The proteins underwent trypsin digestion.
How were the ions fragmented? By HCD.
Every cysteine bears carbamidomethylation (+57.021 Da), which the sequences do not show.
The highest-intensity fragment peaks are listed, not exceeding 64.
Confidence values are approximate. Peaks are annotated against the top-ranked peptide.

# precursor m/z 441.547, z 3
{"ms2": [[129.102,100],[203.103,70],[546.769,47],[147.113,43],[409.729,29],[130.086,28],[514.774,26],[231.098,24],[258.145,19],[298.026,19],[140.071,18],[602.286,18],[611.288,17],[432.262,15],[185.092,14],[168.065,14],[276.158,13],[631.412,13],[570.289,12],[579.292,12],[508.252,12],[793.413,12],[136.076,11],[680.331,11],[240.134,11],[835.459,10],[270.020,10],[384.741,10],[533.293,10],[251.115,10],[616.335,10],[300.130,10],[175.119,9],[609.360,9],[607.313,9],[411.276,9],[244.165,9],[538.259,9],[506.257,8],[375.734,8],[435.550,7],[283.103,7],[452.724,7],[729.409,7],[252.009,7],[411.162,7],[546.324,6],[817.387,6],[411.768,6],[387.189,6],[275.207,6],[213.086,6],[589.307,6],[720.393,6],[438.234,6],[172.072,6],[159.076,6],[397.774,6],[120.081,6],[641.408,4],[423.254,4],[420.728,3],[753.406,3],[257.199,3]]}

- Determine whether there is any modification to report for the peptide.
  Yes, the peptide carries oxidation on M7.

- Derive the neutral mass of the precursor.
  1321.619 Da, calculated as (m/z − 1.00728) × 3.

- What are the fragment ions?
  147.113 is y1 +K, 276.158 is y2 +E, 203.103 is y3++ +E, 533.293 is y4 +K, 680.331 is y5 +M[+15.9949], 793.413 is y6 +L, 546.769 is y9++ +GNQ, 611.288 is y10++ +E, 231.098 is b2 +TE, 129.102 is y1-H2O, 130.086 is y1-NH3, 258.145 is y2-H2O, 387.189 is y3-H2O, 616.335 is y5-CH4SO, 452.724 is y7-NH3++, 514.774 is y9-CH4SO++, 538.259 is y9-NH3++, 579.292 is y10-CH4SO++, 602.286 is y10-H2O++, 213.086 is b2-H2O, 300.130 is int. GNQ

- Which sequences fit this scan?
  TEGNQLM[+15.9949]KEEK
Confidence in the match: very high

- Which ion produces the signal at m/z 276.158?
  The ion y2 gives the peak at m/z 276.158; it corresponds to the last 2 residues (EK), charge 1+.

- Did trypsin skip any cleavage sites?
  1, namely after K8.

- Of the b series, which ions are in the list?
  b2.

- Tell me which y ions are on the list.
  y1, y2, y3, y4, y5, y6, y9 and y10.